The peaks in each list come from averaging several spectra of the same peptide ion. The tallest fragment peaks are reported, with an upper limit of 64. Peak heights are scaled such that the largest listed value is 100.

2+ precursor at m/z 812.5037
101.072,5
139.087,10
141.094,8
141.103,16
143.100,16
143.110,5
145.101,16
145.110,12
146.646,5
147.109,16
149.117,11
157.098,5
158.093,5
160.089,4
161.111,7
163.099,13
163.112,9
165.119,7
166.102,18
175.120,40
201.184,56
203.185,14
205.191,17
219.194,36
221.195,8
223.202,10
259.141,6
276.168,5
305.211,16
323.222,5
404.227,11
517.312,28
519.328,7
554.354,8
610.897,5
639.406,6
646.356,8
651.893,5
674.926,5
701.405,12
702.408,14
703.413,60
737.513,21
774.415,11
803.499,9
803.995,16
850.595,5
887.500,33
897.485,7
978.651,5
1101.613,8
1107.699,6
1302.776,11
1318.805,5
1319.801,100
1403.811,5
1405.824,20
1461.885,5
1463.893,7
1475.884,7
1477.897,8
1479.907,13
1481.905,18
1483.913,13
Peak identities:
175.120 y1 +R
276.168 y2 +T
404.227 y4 +GA
517.312 y5 +L
646.356 y6 +E
774.415 y7 +Q
887.500 y8 +L
737.513 b1 +[+304.2054]-K[+304.2054]
850.595 b2 +L
978.651 b3 +Q
1107.699 b4 +E
554.354 b4++
610.897 b5++ +L
639.406 b6++ +G
674.926 b7++ +A
158.093 y1-NH3
259.141 y2-NH3
803.499 precursor-H2O++
803.995 precursor-NH3++
101.072 Q immonium
305.211 whole tag
Candidates, best first:
#1 [+304.2054]-K[+304.2054]LQELGATR, probability 99%
Intensity explained: 28% | Backbone bonds with an ion: 8 of 8 | Protein's organism: Escherichia coli

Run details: Species of origin: Escherichia coli. How were the ions fragmented? By HCD.